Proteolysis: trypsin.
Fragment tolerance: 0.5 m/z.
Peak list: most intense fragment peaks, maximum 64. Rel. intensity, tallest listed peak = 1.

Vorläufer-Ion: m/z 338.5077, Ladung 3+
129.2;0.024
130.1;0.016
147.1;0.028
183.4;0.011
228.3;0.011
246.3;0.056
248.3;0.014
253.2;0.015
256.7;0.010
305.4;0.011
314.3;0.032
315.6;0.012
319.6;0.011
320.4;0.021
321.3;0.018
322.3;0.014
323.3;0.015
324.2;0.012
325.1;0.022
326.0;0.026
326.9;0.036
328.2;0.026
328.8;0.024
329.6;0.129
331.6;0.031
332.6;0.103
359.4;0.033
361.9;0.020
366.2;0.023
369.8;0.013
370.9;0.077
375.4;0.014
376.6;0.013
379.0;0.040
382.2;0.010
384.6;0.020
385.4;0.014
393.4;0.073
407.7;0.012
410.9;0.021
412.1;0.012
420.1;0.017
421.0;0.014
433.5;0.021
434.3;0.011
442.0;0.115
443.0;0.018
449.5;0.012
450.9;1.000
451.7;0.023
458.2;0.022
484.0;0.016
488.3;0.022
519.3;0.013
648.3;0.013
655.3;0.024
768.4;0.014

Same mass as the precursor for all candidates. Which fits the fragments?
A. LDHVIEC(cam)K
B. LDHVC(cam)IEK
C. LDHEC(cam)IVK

Selected: C, LDHEC(cam)IVK. Matched b and y ions: 8 for A, 9 for B and 16 for C.

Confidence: secure, 99%
Assigned peaks: 129.2 = y1-H2O+, 147.1 = y1+, 246.3 = y2+, 328.2 = b5++, 332.6 = parent-H2O+++, 359.4 = y3+, 366.2 = b3+, 393.4 = y6++, 442.0 = y7-H2O++, 450.9 = y7++, 655.3 = b5+